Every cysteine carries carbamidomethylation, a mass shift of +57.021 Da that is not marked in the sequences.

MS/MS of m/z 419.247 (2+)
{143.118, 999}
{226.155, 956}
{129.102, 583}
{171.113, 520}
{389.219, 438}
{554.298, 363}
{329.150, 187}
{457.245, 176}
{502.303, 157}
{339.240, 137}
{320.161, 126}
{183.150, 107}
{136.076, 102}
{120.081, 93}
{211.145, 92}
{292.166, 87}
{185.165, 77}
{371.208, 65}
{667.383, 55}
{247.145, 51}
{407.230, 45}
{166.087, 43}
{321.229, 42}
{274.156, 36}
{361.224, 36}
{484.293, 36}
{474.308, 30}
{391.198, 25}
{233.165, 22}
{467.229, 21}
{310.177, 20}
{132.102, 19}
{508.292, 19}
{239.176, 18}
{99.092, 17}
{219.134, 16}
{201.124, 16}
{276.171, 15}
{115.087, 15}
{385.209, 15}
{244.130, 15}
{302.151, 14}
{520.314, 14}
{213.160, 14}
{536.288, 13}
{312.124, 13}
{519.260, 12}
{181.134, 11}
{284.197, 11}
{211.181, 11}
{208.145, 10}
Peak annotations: 166.087 = y1, 329.150 = y2, 457.245 = y3, 554.298 = y4, 667.383 = y5, 171.113 = b2, 284.197 = b3, 536.288 = y4-H2O, 143.118 = a2, 183.150 = int. LP-CO, 185.165 = int. VL-CO, 211.145 = int. LP, 213.160 = int. VL, 226.155 = int. PK, 292.166 = int. KY, 339.240 = int. LPK, 389.219 = int. PKY, 502.303 = int. LPKY, 120.081 = imm F, 136.076 = imm Y
Proposed peptide: AVLPKYF (almost certain, 99%)
Modifications: none
Theoretical neutral mass: 836.4796 Da
Bond coverage: 5 of 6
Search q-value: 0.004
Protein's organism: Caenorhabditis elegans

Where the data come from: Sample from Caenorhabditis elegans. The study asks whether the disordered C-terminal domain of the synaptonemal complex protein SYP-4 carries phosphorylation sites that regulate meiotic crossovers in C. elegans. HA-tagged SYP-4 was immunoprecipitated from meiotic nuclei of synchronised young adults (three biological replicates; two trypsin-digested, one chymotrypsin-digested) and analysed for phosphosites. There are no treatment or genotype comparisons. Sample conditions: strain: syp-4::ha(ie29); gfp::cosa-1(meIs8); genotype: HA-tagged SYP-4, GFP-tagged COSA-1; material: meiotic nuclei from germline; time: young adult (48 hours after L1); medium: peptone-enriched nematode growth medium with E. coli OP50; treatment: bait: anti-HA antibody (SYP-4::HA); extract: anti-HA immunoprecipitation, in-gel digestion. Proteolysis was carried out with chymotrypsin.